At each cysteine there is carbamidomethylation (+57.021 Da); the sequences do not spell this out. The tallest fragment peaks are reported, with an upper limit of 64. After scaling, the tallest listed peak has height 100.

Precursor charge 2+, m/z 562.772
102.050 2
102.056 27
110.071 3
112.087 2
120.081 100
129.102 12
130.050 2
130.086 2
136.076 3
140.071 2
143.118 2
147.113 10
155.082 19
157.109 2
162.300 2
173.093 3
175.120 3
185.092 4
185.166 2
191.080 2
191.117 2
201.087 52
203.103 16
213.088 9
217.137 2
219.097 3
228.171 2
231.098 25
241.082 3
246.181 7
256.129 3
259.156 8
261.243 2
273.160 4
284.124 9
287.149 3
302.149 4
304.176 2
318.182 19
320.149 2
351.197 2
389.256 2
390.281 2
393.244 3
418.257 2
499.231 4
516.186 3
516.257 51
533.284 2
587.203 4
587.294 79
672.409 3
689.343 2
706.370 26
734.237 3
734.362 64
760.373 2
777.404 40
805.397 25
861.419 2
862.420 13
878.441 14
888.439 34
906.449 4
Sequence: RFPDAFATEA
Chance of being right: 99%
Elemental formula: C51H73N13O16 | Theoretical neutral mass: 1123.5298 Da | Matched intensity: 78% | Bond coverage: 6 of 9 | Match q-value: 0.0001 | Precursor neutral mass: 1123.529 Da | Order not shown by the fragments: R1-F2, P3-D4, E9-A10
Fragment assignments:
m/z 219.097: y2+
m/z 320.149: y3+
m/z 304.176: b2+
m/z 516.257: b4+
m/z 587.294: b5+
m/z 734.362: b6+
m/z 805.397: b7+
m/z 906.449: b8+
m/z 201.087: y2-H2O+
m/z 287.149: b2-NH3+
m/z 499.231: b4-NH3+
m/z 888.439: b8-H2O+
m/z 706.370: a6+
m/z 777.404: a7+
m/z 155.082: internal-AT-H2O
m/z 173.093: internal-AT
m/z 185.092: internal-PD-CO
m/z 203.103: internal-TE-CO
m/z 213.088: internal-PD
m/z 231.098: internal-TE
m/z 284.124: internal-PDA
m/z 102.056: immonium E
m/z 112.087: immonium R-NH3
m/z 120.081: immonium F

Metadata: The sample was sourced from Neurospora crassa. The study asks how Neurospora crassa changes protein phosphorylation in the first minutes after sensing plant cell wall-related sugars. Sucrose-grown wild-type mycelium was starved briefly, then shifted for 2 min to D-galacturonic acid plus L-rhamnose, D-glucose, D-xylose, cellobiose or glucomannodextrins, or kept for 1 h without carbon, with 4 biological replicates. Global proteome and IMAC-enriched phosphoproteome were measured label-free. Recorded for this sample: strain: FGSC 2489; genotype: wild type; medium: Vogel's salts, pre-grown on 2% sucrose; treatment: D-galacturonic acid + L-rhamnose; dose: 1 mM each; time: 2 minute. Proteins were cut into peptides with trypsin. Instrument of acquisition: Q Exactive.